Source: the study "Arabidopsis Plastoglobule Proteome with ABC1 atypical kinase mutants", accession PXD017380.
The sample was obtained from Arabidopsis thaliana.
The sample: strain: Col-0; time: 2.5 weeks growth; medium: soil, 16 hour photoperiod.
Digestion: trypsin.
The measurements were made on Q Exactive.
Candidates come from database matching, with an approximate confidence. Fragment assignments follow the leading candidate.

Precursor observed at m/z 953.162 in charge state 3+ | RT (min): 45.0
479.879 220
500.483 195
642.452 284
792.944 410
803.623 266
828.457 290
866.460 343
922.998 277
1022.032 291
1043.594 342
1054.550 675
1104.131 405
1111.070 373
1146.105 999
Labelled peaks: 792.944 y17++; 828.457 y8; 866.460 y18++; 922.998 y19++; 1043.594 y10; 1146.105 y23++
First choice: GFTNFALDFLM[+15.9949]GGVSAAVSKTAAAPIER (low, 60%)
Observed mass: 2856.464 Da